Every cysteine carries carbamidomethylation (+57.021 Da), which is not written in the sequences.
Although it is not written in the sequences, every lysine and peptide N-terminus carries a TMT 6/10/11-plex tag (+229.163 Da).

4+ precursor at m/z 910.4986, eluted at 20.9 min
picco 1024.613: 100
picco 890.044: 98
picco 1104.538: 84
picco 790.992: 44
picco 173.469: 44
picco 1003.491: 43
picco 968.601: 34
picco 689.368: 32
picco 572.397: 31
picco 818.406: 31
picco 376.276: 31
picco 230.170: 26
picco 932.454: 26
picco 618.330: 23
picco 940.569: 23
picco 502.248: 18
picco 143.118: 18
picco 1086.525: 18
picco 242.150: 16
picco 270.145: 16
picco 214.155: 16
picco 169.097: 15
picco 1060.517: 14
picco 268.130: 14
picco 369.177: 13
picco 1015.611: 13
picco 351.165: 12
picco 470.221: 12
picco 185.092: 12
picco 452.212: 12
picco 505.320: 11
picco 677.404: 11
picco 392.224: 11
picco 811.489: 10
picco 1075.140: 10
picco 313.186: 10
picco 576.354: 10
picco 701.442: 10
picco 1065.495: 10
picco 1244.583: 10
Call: ESTAAENATPSTTTPATPTPASKPAVEPVK 99%
Modified residues: only the fixed ones
Formula: C150[13C]12H267N36[15N]3O54
Theoretical neutral mass: 3637.9659 Da
Error: -0.2 ppm
Species: Chaetomium thermophilum
Annotation: 169.097 internal PA, 185.092 internal PS, 230.170 tag ion, 270.145 internal ATP, 376.276 y1, 572.397 y3, 618.330 b4, 689.368 b5, 701.442 y4, 790.992 y11²⁺, 811.489 internal PTPASK, 818.406 b6, 890.044 y13²⁺, 932.454 b7, 940.569 y14²⁺, 968.601 y7, 1003.491 b8, 1015.611 y16-H2O²⁺, 1024.613 y16²⁺, 1075.140 y17²⁺, 1086.525 b9-H2O, 1104.538 b9

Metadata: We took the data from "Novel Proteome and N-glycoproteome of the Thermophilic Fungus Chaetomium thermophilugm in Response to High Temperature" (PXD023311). Taxon: Thermochaetoides thermophila. The sample: strain: CGMCC 3.17990; material: mycelium; medium: CCM medium; time: 3 days growth; temperature: 30, 50 and 55 °C mixed in one TMT set; fraction: 1. Digest: trypsin. Fragment spectra were generated by HCD and measured on Q Exactive Plus.